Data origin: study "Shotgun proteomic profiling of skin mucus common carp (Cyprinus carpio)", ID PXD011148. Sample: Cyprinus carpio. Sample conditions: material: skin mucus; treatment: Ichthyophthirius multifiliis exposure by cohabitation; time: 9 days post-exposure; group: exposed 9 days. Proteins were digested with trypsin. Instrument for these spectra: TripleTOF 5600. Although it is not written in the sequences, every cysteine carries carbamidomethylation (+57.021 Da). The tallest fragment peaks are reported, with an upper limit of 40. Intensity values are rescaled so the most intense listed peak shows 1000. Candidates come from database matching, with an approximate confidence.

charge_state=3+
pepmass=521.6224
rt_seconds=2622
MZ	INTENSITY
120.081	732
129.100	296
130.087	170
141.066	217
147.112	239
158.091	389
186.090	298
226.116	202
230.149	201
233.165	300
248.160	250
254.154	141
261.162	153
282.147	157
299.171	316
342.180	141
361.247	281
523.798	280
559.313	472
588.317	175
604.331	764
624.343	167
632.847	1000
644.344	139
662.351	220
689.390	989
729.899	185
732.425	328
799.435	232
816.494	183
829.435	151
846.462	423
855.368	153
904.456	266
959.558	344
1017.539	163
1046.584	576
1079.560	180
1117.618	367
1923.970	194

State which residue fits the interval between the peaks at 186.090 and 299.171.
The two peaks differ by 113.081; this matches leucine or isoleucine (L/I), residue mass 113.084.

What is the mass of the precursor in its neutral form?
Computed: 1561.845 Da. Method: (m/z − 1.00728) × 3.

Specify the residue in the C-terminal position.
Lysine [K].

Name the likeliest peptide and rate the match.
#1 NALFASLNKGADITK (0.99)

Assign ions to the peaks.
120.081 = imm(F); 129.100 = y1-H2O; 130.087 = y1-NH3; 147.112 = y1; 158.091 = a2; 186.090 = b2; 230.149 = y2-H2O; 233.165 = internal LF-CO; 248.160 = y2; 261.162 = internal LF; 282.147 = b3-NH3; 299.171 = b3; 361.247 = y3; 523.798 = y10²⁺; 559.313 = y11²⁺; 604.331 = y6; 632.847 = y12²⁺; 689.390 = y13²⁺; 732.425 = y7; 829.435 = y8-NH3; 846.462 = y8; 959.558 = y9; 1046.584 = y10; 1117.618 = y11

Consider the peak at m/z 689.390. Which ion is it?
The m/z 689.390 peak is y13²⁺, meaning the last 13 residues (LFASLNKGADITK), charge 2+.